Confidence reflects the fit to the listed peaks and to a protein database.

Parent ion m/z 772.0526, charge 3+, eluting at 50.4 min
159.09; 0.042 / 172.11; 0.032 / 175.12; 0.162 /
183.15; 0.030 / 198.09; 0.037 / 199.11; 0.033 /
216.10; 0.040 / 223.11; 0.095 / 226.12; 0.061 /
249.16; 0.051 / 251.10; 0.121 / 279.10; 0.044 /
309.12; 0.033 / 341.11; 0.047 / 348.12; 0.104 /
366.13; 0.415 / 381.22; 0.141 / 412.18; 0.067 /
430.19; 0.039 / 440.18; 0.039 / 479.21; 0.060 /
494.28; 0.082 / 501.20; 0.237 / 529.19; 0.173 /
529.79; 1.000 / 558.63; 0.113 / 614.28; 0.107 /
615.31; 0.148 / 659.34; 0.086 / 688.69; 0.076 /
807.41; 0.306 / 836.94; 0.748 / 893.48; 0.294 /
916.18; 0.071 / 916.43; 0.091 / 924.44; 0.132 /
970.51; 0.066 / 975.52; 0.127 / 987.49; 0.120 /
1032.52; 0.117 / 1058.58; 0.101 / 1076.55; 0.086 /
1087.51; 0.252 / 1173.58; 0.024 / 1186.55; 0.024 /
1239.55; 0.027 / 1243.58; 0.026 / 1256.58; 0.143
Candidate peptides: {"YSDYIKGSNLDAPEPYRIGR": "90%"}
Mods: none | Formula: C103H156N28O33 | Error: -1.3 ppm | Intensity explained: 66% | Protein: DNA (cytosine-5)-methyltransferase 1 (Dnmt1, P13864) | Position in protein: 980-999 | Protein's organism: Mus musculus
Explained peaks:
175.12  y1
223.11  a2
251.10  b2
279.10  internal-DY
348.12  b3-H2O
366.13  b3
381.22  y6(2+)
430.19  internal-SNLD
479.21  internal-SDYI
494.28  y8(2+)
501.20  a4
529.19  b4
529.79  y9(2+)
688.69  y18(3+)
836.94  y15(2+)
893.48  y16(2+)
970.51  y8-NH3
1032.52  y18(2+)
1058.58  y9
1239.55  b11-NH3
1256.58  b11

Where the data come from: Taxon: Mus musculus. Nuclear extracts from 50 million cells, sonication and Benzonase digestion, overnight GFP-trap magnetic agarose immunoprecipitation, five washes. The protease used was trypsin. Peptides were fragmented with HCD and the spectra were recorded on Q Exactive HF-X.